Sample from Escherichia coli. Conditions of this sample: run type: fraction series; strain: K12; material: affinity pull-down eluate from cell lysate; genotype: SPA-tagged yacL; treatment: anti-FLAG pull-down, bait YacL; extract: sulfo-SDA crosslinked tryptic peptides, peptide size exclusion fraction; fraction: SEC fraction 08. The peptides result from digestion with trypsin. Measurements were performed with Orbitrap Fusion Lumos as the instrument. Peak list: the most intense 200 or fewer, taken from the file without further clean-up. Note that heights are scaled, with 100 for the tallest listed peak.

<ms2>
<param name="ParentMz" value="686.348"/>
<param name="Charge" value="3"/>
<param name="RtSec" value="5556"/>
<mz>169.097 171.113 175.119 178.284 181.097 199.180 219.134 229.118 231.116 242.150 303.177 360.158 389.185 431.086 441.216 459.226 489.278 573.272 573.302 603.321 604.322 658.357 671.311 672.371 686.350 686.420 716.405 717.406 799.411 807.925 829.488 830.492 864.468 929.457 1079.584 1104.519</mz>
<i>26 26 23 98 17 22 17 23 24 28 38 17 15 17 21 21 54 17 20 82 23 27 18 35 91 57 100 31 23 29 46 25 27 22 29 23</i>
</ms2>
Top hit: GIAFDTMLESYILNSVAGR, 0.99
Calculated monoisotopic mass: 2056.0299 Da
Explained intensity: 49%
Bond coverage: 9 of 18
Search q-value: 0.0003
Protein: DNA polymerase I (polA, P00582)
Location: 437-455
Protein's organism: Escherichia coli
Order taken from the database: G1-I2, F4-E9, S10-Y11, S15-V16, A17-G18
What each peak is: 175.119 -> y1 | 303.177 -> y3 | 489.278 -> y5 | 603.321 -> y6 | 716.405 -> y7 | 829.488 -> y8 | 1079.584 -> y10 | 171.113 -> b2 | 242.150 -> b3 | 686.350 -> precursor^3 | 604.322 -> y6 iso1 | 717.406 -> y7 iso1 | 830.492 -> y8 iso1